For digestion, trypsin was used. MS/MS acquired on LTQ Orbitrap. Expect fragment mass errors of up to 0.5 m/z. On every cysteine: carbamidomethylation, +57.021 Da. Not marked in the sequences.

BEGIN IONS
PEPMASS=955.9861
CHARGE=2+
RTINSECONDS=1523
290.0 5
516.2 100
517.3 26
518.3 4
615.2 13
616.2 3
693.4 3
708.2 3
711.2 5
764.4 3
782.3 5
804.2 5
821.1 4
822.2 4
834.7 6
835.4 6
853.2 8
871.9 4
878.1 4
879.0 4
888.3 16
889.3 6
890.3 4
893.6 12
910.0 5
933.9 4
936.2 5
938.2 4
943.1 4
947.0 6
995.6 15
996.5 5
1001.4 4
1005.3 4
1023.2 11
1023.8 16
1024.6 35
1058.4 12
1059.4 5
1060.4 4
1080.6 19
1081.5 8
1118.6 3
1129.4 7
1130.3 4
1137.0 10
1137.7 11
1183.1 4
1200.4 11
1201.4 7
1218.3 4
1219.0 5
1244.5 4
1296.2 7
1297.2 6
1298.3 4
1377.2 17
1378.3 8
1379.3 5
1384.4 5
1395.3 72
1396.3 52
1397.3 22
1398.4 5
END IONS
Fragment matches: y2 +DR at 290.0, y4 +PE at 516.2, y5 +V at 615.2, y7 +CL at 888.3, y8 +I at 1001.4, y9 +G at 1058.4, y10 +A at 1129.4, y11 +A at 1200.4, y13 +AI at 1384.4, b9 at 782.3, b10 +A at 853.2, b12 +GI at 1023.2, b15 +CLV at 1395.3, b9-H2O at 764.4, b10-H2O at 835.4, b12-H2O at 1005.3, parent-H2O++ at 947.0, y4 isotope at 517.3, y5 isotope at 616.2, y7 isotope at 889.3, y9 isotope at 1059.4, y10 isotope at 1130.3, y11 isotope at 1201.4, b15 isotope at 1396.3
Sequence: VGSPADAIAAGICLVPEDR (0.99)
Modified residues: only the fixed ones
Monoisotopic mass: 1909.9568 Da
Mass error: +0.5 ppm
Share of listed intensity explained: 56%
Bonds covered: 9 of 18
Order not shown by the fragments: V1-D6, A7-I8, C13-L14, P16-E17, D18-R19